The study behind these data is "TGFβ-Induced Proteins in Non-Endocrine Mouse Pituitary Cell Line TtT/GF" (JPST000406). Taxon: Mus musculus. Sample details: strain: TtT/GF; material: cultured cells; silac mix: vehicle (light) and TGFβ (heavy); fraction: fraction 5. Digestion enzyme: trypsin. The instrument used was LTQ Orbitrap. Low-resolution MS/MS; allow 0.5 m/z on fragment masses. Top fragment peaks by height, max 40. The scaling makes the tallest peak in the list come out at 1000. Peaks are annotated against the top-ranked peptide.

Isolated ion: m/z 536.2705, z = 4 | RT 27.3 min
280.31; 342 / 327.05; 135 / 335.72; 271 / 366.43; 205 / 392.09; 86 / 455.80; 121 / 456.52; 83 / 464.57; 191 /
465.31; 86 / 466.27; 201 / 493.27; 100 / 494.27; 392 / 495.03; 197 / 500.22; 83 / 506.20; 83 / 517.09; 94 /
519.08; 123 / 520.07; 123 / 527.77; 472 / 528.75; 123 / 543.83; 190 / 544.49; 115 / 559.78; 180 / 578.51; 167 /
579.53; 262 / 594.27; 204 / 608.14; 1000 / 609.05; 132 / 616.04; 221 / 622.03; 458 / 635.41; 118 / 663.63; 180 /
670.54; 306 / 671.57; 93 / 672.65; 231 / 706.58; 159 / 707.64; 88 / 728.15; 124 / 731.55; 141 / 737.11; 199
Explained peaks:
- 280.31: y2 +VR[Label:13C(6)]
- 466.27: y4 +GE
- 594.27: y5 +Q
- 731.55: y6 +H
- 494.27: y9^2 +NAA
- 543.83: y10^2 +V
- 579.53: y11^2 +A
- 608.14: y12^2 +G
- 672.65: y13^2 +E
- 737.11: y14^2 +E
- 670.54: b5
- 335.72: b5^2
- 578.51: b10^2
- 635.41: b11^2 +N
- 706.58: b13^2 +AA
- 622.03: b17^3
- 671.57: b5 iso1
Sequence: K[Label:13C(6)]R[Label:13C(6)]EEDEEGAVNAAHQGEVR[Label:13C(6)]
Confidence in the match: 0.99
Next best: none
PTMs: a heavy SILAC label on K1, a heavy SILAC label on R2 and a heavy SILAC label on R19; Molecular formula: C67[13C]18H138N30O34; Theoretical neutral mass: 2141.0596 Da; Precursor mass error: -3.1 ppm; Matched intensity: 59%; Cleavages seen: 11 of 18; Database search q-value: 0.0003; Precursor neutral mass: 2141.053 Da